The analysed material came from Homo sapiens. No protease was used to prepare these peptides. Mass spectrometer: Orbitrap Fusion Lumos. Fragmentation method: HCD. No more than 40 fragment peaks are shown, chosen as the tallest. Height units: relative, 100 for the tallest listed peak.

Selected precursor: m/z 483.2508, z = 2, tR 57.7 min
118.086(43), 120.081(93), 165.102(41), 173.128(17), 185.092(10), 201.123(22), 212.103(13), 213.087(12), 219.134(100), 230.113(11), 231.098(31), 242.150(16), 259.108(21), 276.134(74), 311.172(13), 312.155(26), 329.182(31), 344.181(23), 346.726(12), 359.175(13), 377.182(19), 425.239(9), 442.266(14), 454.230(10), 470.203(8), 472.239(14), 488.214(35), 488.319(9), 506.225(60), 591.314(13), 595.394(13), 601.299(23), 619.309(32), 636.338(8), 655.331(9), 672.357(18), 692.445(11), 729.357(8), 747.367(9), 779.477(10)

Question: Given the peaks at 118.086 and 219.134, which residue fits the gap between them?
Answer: Gap: 101.048 | Match: threonine (T) | Residue mass: 101.048

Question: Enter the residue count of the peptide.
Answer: It has 8 residues.

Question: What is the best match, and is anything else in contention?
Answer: FQTEIQTV [0.99]

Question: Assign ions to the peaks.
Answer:
219.13  y2
120.08  immonium F
276.13  b2
506.23  b4
118.09  y1
488.21  b4-18
619.31  b5
231.10  internal-TE
329.18  y3-18
344.18  internal-TEI
601.30  b5-18
201.12  y2-18
259.11  b2-17
377.18  b3
672.36  y6-18
242.15  internal-IQ
442.27  y4-18
472.24  internal-QTEI
591.31  a5
212.10  internal-QT-18
359.18  b3-18
213.09  internal-TE-18
230.11  internal-QT
747.37  b6
729.36  b6-18

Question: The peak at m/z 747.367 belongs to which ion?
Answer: What appears at m/z 747.367 is b6, namely the first 6 residues (FQTEIQ), charge 1+.